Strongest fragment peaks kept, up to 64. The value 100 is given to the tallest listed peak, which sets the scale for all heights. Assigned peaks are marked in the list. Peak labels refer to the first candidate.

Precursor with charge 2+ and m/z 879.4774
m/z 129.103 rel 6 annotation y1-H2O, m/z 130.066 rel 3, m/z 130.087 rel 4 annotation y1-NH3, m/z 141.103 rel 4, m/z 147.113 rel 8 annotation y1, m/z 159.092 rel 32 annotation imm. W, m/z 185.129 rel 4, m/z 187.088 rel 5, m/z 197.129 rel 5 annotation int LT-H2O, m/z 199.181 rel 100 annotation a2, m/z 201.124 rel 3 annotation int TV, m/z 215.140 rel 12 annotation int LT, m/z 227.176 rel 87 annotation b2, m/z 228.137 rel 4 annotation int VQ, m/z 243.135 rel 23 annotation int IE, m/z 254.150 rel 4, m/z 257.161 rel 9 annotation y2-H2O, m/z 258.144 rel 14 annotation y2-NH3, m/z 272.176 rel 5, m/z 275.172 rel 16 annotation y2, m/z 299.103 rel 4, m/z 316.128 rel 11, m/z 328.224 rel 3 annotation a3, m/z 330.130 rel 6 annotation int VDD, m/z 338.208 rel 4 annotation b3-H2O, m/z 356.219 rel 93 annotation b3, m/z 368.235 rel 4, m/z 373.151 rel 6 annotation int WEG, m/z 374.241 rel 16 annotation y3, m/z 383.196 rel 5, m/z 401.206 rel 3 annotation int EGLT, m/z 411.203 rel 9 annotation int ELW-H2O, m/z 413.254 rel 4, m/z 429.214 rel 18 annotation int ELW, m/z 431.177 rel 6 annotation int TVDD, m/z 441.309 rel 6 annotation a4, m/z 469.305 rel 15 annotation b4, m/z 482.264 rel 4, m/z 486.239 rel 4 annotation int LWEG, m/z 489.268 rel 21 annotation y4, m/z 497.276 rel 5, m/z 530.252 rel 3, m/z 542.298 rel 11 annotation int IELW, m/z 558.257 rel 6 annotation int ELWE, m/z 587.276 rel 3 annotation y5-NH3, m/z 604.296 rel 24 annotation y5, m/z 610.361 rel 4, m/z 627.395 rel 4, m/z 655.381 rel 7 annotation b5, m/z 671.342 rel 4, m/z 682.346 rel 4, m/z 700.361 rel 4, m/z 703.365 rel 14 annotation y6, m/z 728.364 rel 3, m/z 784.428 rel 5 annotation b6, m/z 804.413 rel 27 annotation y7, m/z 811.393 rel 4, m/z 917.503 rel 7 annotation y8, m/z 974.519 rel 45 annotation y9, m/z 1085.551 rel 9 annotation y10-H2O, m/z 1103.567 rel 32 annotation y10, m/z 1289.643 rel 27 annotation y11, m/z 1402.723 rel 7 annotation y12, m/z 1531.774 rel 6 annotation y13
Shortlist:
1. LIELWEGLTVDDVQK 0.99
Molecular formula: C80H128N18O26
Calculated monoisotopic mass: 1756.9247 Da
Error: +8.8 ppm
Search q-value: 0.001
Order not fixed by the main ion series: none

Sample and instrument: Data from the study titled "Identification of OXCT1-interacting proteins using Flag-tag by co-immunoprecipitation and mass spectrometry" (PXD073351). The sample was prepared from Homo sapiens. Conditions of this sample: strain: Huh7; material: cells; extract: Flag immunoprecipitate, in-gel trypsin digest. Enzyme used for proteolysis: trypsin. The instrument in this experiment was Q Exactive HF-X; ions were fragmented by HCD.